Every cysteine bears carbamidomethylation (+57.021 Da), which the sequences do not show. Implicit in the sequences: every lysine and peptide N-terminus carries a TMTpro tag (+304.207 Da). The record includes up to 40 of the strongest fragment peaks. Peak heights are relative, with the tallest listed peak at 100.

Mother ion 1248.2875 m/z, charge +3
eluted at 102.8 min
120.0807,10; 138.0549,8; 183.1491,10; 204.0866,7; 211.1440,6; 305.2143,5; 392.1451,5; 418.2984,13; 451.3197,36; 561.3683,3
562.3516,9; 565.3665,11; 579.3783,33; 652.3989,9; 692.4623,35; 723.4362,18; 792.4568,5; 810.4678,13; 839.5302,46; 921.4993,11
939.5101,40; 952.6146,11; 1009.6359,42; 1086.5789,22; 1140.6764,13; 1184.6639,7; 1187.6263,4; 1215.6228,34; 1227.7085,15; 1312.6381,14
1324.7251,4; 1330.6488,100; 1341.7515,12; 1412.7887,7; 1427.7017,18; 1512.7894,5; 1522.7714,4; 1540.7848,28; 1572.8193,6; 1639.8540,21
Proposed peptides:
1. LFSASEFEDPIVGEDTECANSMGLFLQK, 99%
PTMs: only the fixed ones
Chemical formula: C153[13C]14H258N34[15N]4O54S2
Calculated mass: 3741.8403 Da
Precursor mass error: +0.1 ppm
Share of listed intensity explained: 97%
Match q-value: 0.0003
Organism: Rattus norvegicus
Neutral mass: 3741.841 Da
Residues whose order the peaks leave open: G13-E17
Ions assigned:
* 451.3197 = y1
* 579.3783 = y2
* 692.4623 = y3
* 839.5302 = y4
* 952.6146 = y5
* 1009.6359 = y6
* 1140.6764 = y7
* 1227.7085 = y8
* 1341.7515 = y9
* 1412.7887 = y10
* 1572.8193 = y11
* 418.2984 = b1
* 565.3665 = b2
* 652.3989 = b3
* 723.4362 = b4
* 810.4678 = b5
* 939.5101 = b6
* 1086.5789 = b7
* 1215.6228 = b8
* 1330.6488 = b9
* 1427.7017 = b10
* 1540.7848 = b11
* 1639.8540 = b12
* 561.3683 = y2-H2O
* 562.3516 = y2-NH3
* 1324.7251 = y9-NH3
* 792.4568 = b5-H2O
* 921.4993 = b6-H2O
* 1312.6381 = b9-H2O
* 1522.7714 = b11-H2O
* 1187.6263 = a8
* 1512.7894 = a11
* 183.1491 = int(PI-CO)
* 211.1440 = int(PI)
* 392.1451 = int(FED)
* 120.0807 = imm. F
* 305.2143 = whole tag

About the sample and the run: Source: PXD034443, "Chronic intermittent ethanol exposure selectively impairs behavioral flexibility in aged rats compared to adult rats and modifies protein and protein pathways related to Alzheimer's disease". Material from Rattus norvegicus was analysed. Sample details: material: hippocampus; time: aged (70 weeks old at start); tmt mix: ethanol gavage and water gavage rats; fraction: 2. The digestion used trypsin. The measurements were made on Q Exactive HF.